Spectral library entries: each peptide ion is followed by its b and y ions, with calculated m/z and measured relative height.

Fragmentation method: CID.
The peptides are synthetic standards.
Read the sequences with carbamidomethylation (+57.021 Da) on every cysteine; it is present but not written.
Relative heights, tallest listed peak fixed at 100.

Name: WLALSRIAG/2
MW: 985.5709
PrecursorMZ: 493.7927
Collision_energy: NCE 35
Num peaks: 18
147.076 2 y2
260.160 1 y3
300.171 34 b2
344.211 1 y7++
364.216 7 b6++
371.208 21 b3
400.753 4 y8++
416.262 18 y4
420.758 12 b7++
456.277 93 b8++
484.292 41 b4
503.294 18 y5
571.324 3 b5
616.378 20 y6
687.415 100 y7
727.425 4 b6
800.499 3 y8
840.509 13 b7

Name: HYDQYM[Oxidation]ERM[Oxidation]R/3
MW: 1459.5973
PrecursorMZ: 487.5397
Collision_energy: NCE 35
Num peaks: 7
301.130 29 b2
416.156 14 b3
459.202 7 y6++
478.255 7 y3
523.231 36 y7++
580.745 57 y8++
662.276 100 y9++

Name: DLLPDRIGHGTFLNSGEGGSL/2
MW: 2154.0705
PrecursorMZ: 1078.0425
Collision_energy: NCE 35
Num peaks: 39
439.255 2 b4
519.241 3 y6
554.282 3 b5
588.312 3 b11++
606.273 8 y7
661.846 2 b12++
710.383 12 b6
718.388 3 b13++
720.316 9 y8
723.355 2 y15++
775.410 7 b14++
801.405 13 y16++
818.926 3 b15++
823.467 13 b7
833.400 10 y9
847.436 4 b16++
858.919 2 y17++
880.489 13 b8
907.445 100 y18++
911.958 20 b17++
940.469 16 b18++
963.987 38 y19++
968.979 21 b19++
980.468 8 y10
1012.495 40 b20++
1017.548 36 b9
1020.529 65 y20++
1138.537 11 y12
1175.617 8 b11
1275.596 9 y13
1322.685 11 b12
1332.618 11 y14
1435.769 20 b13
1445.702 4 y15
1549.812 9 b14
1601.803 3 y16
1636.844 2 b15
1693.866 1 b16
1813.883 7 y18